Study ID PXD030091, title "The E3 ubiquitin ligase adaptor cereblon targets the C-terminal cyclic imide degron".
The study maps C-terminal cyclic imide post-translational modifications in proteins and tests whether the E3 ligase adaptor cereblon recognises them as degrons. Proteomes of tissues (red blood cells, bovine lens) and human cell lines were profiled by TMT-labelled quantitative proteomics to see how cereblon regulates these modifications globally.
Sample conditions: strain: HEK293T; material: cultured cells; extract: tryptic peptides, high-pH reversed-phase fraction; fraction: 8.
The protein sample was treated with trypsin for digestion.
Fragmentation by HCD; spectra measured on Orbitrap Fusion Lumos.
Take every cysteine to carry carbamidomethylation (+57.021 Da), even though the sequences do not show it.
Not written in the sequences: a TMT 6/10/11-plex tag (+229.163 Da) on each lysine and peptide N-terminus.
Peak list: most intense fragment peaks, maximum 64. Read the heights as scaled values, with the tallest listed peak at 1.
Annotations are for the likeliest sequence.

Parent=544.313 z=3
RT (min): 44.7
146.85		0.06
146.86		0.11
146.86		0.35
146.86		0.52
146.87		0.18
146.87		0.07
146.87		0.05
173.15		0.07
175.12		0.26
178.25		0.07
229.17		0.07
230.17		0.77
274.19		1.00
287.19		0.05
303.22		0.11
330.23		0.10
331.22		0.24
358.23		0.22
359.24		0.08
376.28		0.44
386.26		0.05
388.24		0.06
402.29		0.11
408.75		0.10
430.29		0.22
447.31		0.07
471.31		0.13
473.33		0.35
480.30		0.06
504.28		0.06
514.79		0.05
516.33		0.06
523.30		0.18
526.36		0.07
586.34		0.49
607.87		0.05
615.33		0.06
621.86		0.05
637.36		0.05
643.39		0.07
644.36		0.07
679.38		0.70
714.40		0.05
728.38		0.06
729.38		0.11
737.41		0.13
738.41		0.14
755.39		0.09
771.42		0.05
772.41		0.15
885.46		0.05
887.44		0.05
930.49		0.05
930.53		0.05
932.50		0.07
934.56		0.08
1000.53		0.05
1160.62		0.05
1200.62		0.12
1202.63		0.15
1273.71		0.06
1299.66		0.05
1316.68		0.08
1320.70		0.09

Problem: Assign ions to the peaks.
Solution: 175.12 -> y1 +R | 274.19 -> y2 +V | 523.30 -> y7^2 | 1160.62 -> y8 +D | 1273.71 -> y9 +L | 637.36 -> y9^2 | 358.23 -> b1 +Q | 471.31 -> b2 +L | 586.34 -> b3 +D | 714.40 -> b4 +Q | 771.42 -> b5 +G | 885.46 -> b6 +N | 621.86 -> b7^2 +K | 679.38 -> b8^2 +D | 514.79 -> y7-17^2 | 330.23 -> a1 | 644.36 -> internal GNKD | 230.17 -> cleaved tag

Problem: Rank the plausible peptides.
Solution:
  QLDQGNKDVR (confidence 0.99)

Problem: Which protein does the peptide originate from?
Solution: Spartin (SPART, Q8N0X7, Homo sapiens), residues 371 to 380.

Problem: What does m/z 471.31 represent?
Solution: The signal at m/z 471.31 corresponds to b2, namely the first 2 residues (QL), charge 1+.